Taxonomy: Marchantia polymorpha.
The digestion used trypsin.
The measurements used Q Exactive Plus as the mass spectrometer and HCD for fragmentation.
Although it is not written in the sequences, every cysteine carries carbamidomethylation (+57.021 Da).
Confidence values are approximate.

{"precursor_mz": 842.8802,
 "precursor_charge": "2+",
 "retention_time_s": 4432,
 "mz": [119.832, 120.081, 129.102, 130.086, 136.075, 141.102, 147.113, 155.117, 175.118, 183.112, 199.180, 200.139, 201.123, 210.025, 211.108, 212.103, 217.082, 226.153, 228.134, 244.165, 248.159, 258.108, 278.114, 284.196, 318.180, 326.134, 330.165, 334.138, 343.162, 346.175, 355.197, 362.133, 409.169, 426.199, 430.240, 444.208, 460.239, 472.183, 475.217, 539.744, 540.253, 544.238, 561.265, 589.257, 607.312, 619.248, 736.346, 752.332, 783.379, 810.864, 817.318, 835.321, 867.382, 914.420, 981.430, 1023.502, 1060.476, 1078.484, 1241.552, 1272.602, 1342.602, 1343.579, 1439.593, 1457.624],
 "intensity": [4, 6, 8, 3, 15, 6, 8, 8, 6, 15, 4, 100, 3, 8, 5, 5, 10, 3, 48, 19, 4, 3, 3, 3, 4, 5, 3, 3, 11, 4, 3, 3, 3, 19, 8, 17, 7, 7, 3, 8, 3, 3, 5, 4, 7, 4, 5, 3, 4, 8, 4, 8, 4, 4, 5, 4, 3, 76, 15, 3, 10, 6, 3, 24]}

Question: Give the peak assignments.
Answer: 200.139 a2+ | 1078.484 y9+ | 228.134 b2+ | 1457.624 y12+ | 426.199 b4-H2O+ | 244.165 y2+ | 444.208 b4+ | 136.075 immonium Y | 1241.552 y10+ | 343.162 b3+ | 1342.602 y11+ | 217.082 internal DT | 129.102 y1-H2O+ | 147.113 y1+ | 539.744 y9++ | 607.312 y5+ | 460.239 y4+ | 472.183 internal PNME | 120.081 immonium F | 981.430 y8+ | 326.134 b3-NH3+ | 212.103 internal PN | 211.108 b2-NH3+ | 736.346 y6+ | 867.382 y7+ | 589.257 b5-H2O+ | 330.165 internal IDT | 1060.476 y9-H2O+ | 1439.593 y12-H2O+ | 355.197 y3-H2O+ | 226.153 y2-H2O+ | 130.086 y1-NH3+

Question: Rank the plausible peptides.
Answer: NIDTYPNMEFSEPK
Confidence: secure, 99%

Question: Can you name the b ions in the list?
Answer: b2, b3 and b4.

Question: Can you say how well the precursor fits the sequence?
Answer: Calculated m/z 842.8798 implies an error of +0.5 ppm.